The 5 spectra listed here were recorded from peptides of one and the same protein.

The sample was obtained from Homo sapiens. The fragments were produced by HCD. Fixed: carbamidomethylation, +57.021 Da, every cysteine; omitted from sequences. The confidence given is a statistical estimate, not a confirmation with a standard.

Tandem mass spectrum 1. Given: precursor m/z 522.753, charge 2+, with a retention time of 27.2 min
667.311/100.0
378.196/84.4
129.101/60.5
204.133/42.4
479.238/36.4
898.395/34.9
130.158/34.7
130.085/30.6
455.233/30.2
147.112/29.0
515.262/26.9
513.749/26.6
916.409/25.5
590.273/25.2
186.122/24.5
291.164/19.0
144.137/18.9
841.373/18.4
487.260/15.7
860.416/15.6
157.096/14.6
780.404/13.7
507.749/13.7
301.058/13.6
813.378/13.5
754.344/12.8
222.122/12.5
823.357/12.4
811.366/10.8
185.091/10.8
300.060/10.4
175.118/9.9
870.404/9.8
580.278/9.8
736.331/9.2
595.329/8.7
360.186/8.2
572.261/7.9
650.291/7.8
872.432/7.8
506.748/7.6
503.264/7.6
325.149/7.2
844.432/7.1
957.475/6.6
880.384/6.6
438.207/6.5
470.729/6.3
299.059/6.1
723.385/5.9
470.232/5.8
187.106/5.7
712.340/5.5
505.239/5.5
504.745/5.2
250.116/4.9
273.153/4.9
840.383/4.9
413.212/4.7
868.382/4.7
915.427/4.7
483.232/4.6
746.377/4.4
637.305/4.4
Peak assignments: y1 (147.112); y2 (204.133); y3 (291.164); y4 (378.196); y6 (590.273); y7 (746.377); y8 (860.416); y9 (957.475); y9++ (479.238); b2 (185.091); b4 (455.233); b6 (667.311); b7 (754.344); b8 (841.373); b9 (898.395); y1-H2O (129.101); y1-NH3 (130.085); y2-H2O (186.122); y2-NH3 (187.106); y3-H2O (273.153); y4-H2O (360.186); y6-H2O (572.261); y9-H2O++ (470.232); y9-NH3++ (470.729); b4-NH3 (438.207); b6-NH3 (650.291); b7-H2O (736.331); b8-H2O (823.357); b9-H2O (880.384); a2 (157.096); a8 (813.378); a9 (870.404); precursor-H2O++ (513.749); internal PNRPD (580.278)
Peptide candidates:
#1 SPNRPDSSGK 99%

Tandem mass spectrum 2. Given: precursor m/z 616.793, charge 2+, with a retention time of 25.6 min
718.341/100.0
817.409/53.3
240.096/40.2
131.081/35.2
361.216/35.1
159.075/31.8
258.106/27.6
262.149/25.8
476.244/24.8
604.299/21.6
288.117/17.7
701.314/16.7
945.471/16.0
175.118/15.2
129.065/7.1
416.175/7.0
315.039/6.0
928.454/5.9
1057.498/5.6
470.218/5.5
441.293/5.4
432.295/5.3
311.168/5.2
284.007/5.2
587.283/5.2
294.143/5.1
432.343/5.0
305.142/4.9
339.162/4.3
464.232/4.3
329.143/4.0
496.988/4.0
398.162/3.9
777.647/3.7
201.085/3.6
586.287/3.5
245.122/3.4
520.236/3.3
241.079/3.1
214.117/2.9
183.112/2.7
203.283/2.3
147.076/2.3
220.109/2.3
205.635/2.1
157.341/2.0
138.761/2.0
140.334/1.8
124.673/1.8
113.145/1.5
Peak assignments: y1 (175.118); y2 (262.149); y3 (361.216); y4 (476.244); y5 (604.299); y6 (718.341); y7 (817.409); y8 (945.471); b2 (159.075); b3 (288.117); b4 (416.175); y2-NH3 (245.122); y5-H2O (586.287); y5-NH3++ (294.143); y6-NH3 (701.314); y8-H2O++ (464.232); b4-H2O (398.162); a2 (131.081); internal AE (201.085); internal VN (214.117); internal EQ-H2O (240.096); internal EQ (258.106); internal AEQ (329.143)
Peptide candidates:
#1 SAEQVNQDVSR 99%

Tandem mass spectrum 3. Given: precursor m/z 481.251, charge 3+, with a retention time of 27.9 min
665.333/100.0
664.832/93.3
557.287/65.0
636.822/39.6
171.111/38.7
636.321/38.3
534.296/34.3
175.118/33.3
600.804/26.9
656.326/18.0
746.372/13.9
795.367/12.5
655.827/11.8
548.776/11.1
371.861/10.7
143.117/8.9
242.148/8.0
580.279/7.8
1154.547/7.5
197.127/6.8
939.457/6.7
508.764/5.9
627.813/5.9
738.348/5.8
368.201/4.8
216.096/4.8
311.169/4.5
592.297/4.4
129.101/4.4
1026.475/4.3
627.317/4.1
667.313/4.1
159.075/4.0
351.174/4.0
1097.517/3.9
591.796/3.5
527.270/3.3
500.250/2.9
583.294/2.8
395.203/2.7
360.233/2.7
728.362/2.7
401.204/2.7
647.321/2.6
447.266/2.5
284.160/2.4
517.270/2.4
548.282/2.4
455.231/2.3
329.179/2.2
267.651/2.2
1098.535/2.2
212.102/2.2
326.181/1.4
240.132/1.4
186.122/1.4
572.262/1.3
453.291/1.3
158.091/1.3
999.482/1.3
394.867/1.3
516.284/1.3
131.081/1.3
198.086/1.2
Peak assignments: y1 (175.118); y3 (360.233); y4 (447.266); y5 (534.296); y5++ (267.651); y7 (746.372); y9++ (508.764); y10++ (557.287); y11++ (600.804); y12++ (636.321); y13++ (664.832); b2 (171.111); b3 (242.148); b4 (329.179); y1-NH3 (158.091); y5-H2O (516.284); y5-NH3 (517.270); y7-H2O (728.362); y9-NH3 (999.482); y9-NH3++ (500.250); y10-H2O++ (548.282); y10-NH3++ (548.776); y11-H2O++ (591.796); y12-H2O++ (627.317); y12-NH3++ (627.813); y13-H2O++ (655.827); b4-H2O (311.169); a2 (143.117); internal AS-CO (131.081); internal AS (159.075); internal GK (186.122); internal GAS-H2O (198.086); internal PN (212.102); internal GAS (216.096); internal PNR (368.201); internal SPNR (455.231); internal PDSSGK (572.262); internal PNRPD (580.279); internal PNRPDS (667.313); y11-H2O++ iso1 (592.297); y12++ iso1 (636.822); y13-H2O++ iso1 (656.326); y13++ iso1 (665.333)
Peptide candidates:
#1 LGASPNRPDSSGKR 99%

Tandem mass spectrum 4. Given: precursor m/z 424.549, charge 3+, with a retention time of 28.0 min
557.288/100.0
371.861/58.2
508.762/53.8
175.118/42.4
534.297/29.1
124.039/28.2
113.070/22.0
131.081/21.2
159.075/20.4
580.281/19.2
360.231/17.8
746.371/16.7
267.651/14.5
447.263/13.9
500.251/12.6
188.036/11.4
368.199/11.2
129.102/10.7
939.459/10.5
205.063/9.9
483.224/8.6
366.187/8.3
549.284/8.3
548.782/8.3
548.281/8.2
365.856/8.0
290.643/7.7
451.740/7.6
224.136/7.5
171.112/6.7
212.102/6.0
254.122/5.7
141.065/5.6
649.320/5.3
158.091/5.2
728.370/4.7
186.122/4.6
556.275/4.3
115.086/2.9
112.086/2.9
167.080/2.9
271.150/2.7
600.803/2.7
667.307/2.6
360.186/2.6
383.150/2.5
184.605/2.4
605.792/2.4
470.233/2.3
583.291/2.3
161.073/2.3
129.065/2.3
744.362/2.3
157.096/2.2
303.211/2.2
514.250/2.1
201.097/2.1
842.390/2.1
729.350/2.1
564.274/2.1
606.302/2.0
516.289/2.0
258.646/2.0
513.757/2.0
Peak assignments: y1 (175.118); y2 (303.211); y3 (360.231); y4 (447.263); y4++ (224.136); y5 (534.297); y5++ (267.651); y6 (649.320); y7 (746.371); y8++ (451.740); y9++ (508.762); y10++ (557.288); y10+++ (371.861); y11++ (600.803); b2 (159.075); y1-NH3 (158.091); y5-H2O (516.289); y5-H2O++ (258.646); y7-H2O (728.370); y7-NH3 (729.350); y9-NH3++ (500.251); y10-H2O++ (548.281); b2-H2O (141.065); a2 (131.081); internal GK (186.122); internal PN (212.102); internal NR (271.150); internal SSGK (360.186); internal PNR (368.199); internal NRPD (483.224); internal PNRPD (580.281); internal PNRPDS (667.307); imm(R-NH3) (112.086); y10-H2O++ iso1 (548.782); y10-H2O++ iso2 (549.284)
Peptide candidates:
#1 ASPNRPDSSGKR 99%

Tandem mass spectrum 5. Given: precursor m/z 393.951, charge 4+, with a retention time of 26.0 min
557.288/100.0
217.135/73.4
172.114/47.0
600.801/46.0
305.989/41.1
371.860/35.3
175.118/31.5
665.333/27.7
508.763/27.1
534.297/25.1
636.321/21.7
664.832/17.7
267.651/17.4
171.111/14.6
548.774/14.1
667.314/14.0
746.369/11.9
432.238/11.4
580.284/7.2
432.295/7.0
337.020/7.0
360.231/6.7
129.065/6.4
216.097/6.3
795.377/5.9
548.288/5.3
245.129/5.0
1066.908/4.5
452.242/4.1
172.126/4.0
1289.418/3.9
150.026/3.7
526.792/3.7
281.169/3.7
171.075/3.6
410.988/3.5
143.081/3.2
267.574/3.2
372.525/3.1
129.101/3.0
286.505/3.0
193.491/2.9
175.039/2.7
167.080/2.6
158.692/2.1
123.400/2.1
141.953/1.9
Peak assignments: y1 (175.118); y3 (360.231); y5 (534.297); y5++ (267.651); y7 (746.369); y9++ (508.763); y10++ (557.288); y10+++ (371.860); y11++ (600.801); y12++ (636.321); y13++ (664.832); b2 (245.129); y10-H2O++ (548.288); y10-NH3++ (548.774); a2 (217.135); internal GA (129.065); internal LG (171.111); internal GAS (216.097); internal PNRPD (580.284); internal PNRPDS (667.314); y13++ iso1 (665.333)
Peptide candidates:
#1 MLGASPNRPDSSGKR 99%

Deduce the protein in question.
Protein FAM219B (FAM219B, Q5XKK7).

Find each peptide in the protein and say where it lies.
MLGASPNRPDSSGKR (87-101), LGASPNRPDSSGKR (88-101), ASPNRPDSSGKR (90-101), SPNRPDSSGK (91-100), SAEQVNQDVSR (141-151).

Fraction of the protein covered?
13% of the sequence (26 out of 198 residues).